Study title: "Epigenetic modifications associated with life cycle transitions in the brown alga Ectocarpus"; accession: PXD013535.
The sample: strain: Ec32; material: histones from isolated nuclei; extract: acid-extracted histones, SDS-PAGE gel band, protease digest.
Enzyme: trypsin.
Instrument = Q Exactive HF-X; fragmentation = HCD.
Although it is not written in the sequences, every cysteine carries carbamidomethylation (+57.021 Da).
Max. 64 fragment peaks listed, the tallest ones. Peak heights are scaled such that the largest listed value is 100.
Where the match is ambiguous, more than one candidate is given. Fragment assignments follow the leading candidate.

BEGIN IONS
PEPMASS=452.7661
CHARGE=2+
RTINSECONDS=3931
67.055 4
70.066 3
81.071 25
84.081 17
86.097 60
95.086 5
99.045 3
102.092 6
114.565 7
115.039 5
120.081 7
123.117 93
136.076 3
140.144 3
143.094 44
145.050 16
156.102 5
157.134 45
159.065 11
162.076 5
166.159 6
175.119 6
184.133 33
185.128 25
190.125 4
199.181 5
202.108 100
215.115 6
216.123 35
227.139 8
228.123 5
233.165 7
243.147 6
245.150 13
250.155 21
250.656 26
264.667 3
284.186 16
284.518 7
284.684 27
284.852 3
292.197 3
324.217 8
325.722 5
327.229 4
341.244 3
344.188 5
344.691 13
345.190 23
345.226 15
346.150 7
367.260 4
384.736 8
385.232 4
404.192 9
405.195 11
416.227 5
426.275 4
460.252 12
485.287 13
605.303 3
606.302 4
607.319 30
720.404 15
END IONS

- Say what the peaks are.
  {"y1 +R": 175.119, "y3 +GL": 345.226, "y4 +D": 460.252, "y5 +F": 607.319, "y6 +I": 720.404, "b2 +AL": 185.128, "a2": 157.134, "immonium L/I": 86.097, "immonium F": 120.081}

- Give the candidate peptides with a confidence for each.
  ALIFDGLR
Conf.: 0.98

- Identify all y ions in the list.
  y1, y3, y4, y5 and y6.